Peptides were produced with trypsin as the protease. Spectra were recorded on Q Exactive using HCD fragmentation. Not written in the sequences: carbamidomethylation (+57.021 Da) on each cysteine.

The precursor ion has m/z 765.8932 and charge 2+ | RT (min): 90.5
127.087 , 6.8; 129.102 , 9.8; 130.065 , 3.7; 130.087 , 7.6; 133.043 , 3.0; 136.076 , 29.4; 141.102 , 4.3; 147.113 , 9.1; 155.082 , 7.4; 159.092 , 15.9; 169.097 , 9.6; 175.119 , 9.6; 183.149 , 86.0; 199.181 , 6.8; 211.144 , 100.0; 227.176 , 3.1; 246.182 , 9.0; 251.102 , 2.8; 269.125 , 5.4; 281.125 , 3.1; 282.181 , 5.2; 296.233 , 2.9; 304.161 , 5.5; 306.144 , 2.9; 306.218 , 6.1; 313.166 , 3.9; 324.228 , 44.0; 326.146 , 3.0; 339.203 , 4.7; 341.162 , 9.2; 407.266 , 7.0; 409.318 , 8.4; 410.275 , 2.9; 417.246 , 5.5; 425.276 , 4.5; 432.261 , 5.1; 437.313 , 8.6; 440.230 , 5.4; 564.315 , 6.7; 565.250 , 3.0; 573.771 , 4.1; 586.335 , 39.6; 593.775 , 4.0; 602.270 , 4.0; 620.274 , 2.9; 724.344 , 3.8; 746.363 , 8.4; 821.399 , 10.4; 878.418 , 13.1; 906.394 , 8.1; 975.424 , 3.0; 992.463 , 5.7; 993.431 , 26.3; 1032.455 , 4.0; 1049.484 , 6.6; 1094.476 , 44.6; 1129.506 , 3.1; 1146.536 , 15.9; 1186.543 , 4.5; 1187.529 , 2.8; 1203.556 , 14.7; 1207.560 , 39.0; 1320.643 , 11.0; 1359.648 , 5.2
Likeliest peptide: LPILTSCCPGWVK
Confidence in the match: secure, 99%
Also possible: nothing close
Chemical formula: C69H111N17O18S2; Error: -1.0 ppm; Explained intensity: 71%; Bond coverage: 10 of 12; Measured neutral mass: 1529.772 Da; Order not shown by the fragments: L1-P2, P9-G10
What each peak is:
127.09,internal-PG-CO
129.10,y1-H2O
130.09,y1-NH3
133.04,immonium C(cam)
147.11,y1
155.08,internal-PG
159.09,immonium W
183.15,a2
199.18,internal-IL-CO
211.14,b2
227.18,internal-IL
246.18,y2
296.23,a3
306.22,b3-H2O
324.23,b3
341.16,internal-PGW
409.32,a4
425.28,internal-PILT
432.26,y3
437.31,b4
440.23,internal-PGWV
586.34,y5
746.36,y6
906.39,y7
975.42,y8-H2O
993.43,y8
1094.48,y9
1207.56,y10
1320.64,y11